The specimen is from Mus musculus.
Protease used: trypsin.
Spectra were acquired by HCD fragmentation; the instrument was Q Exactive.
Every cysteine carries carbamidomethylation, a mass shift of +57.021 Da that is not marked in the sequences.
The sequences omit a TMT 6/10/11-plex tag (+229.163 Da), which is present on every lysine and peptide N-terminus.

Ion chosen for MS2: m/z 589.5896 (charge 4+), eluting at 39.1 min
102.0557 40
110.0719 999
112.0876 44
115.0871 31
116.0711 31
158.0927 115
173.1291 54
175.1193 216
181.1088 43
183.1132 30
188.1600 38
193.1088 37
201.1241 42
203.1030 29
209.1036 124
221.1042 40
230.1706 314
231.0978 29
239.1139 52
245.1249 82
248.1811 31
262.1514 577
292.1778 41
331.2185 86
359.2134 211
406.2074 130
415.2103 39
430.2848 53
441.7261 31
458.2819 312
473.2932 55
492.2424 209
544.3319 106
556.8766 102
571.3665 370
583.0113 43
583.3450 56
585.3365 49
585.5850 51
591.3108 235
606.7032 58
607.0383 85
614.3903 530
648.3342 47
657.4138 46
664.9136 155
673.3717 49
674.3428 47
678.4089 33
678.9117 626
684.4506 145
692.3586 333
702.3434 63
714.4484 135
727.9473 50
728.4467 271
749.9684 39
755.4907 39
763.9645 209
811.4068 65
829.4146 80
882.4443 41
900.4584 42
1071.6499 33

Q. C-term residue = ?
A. The residue is arginine (R).

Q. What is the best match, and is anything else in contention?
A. EVIIAKDEVAHTVTESR
Confidence: 99%

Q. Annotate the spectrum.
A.
imm(E)	102.0557
imm(H)	110.0719
imm(R-17)	112.0876
y1-17	158.0927
int(TV-28)	173.1291
y1	175.1193
int(AH-28)	181.1088
int(TV-18)	183.1132
int(TV)	201.1241
int(TE-28)	203.1030
int(AH)	209.1036
int(HT-18)	221.1042
intact tag	230.1706
int(TE)	231.0978
int(HT)	239.1139
y2-17	245.1249
y2	262.1514
a1	331.2185
b1	359.2134
y7-18^2	406.2074
y7^2	415.2103
a2	430.2848
y8-18^2	441.7261
b2	458.2819
int(KD)	473.2932
y4	492.2424
int(AKD)	544.3319
b6^2	556.8766
b3	571.3665
p-17^4	585.3365
p-17^4 13C	585.5850
y5	591.3108
b7^2	614.3903
int(IAKD)	657.4138
int(AKDE)	673.3717
y6-18	674.3428
b8^2	678.9117
b4	684.4506
y6	692.3586
b9^2	728.4467
b5	755.4907
b10^2	763.9645
y7-18	811.4068
y7	829.4146
y8-18	882.4443
y8	900.4584

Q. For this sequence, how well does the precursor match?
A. Theoretical m/z 589.5876; mass error +3.5 ppm.

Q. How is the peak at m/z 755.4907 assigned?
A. m/z 755.4907 represents b5, namely the first 5 residues (EVIIA), charge 1+.

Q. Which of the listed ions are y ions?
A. y1, y2, y4, y5, y6, y7 and y8.